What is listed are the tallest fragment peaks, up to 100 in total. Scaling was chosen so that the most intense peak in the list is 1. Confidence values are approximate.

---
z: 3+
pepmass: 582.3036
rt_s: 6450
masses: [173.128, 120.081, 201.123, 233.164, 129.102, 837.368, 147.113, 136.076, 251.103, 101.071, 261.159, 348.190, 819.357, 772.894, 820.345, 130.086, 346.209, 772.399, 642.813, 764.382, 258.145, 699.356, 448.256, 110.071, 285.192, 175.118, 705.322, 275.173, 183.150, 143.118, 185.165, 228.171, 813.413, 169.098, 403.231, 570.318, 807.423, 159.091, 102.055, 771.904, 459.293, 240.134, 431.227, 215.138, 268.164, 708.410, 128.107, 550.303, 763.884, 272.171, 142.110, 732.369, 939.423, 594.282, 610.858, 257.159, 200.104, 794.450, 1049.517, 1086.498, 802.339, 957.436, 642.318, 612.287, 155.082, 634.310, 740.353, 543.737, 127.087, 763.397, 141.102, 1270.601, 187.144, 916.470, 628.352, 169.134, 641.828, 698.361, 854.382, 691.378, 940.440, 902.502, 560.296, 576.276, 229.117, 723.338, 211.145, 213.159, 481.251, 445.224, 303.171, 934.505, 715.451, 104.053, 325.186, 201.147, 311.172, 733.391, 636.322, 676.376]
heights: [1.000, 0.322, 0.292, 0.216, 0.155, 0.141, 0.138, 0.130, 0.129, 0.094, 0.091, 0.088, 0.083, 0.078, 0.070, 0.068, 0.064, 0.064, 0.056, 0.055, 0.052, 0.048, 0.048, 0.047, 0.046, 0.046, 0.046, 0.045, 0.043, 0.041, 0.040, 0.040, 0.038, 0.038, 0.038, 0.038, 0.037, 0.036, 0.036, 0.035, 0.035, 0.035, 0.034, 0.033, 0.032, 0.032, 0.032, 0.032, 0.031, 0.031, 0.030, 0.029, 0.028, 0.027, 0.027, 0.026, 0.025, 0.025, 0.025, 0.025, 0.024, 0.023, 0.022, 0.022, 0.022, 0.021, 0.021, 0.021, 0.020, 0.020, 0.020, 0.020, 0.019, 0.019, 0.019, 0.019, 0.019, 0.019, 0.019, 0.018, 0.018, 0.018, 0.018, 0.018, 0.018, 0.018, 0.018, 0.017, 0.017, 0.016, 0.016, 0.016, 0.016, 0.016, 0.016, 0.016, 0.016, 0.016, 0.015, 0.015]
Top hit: SIFIYGPINQELAQK + an aluminium ion in place of three protons (+23.958 Da) (site open) [90%]
Observed mass: 1743.889 Da
Fragment annotation:
y1 147.113
y2 275.173
y3 346.209
y4 459.293
y5 612.287
y6 740.353
y11^2 642.813
y12^2 699.356
y13^2 772.894
b2 201.123
b3 348.190
y1-H2O 129.102
y1-NH3 130.086
y2-H2O 257.159
y2-NH3 258.145
y5-H2O 594.282
y7-NH3 837.368
y13-H2O^2 763.884
y13-NH3^2 764.382
a2 173.128
int GP-CO 127.087
int GP 155.082
int PI-CO 183.150
int AQ 200.104
int PI 211.145
int IF-CO 233.164
int IF 261.159
int GPI 268.164
int PIN 325.186
int IYGP 431.227
imm. Q 101.071
imm. F 120.081
imm. Y 136.076

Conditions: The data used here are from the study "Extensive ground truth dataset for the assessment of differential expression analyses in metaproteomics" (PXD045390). Proteins were cut into peptides with trypsin. Fragmentation by HCD; spectra measured on Orbitrap Exploris 480.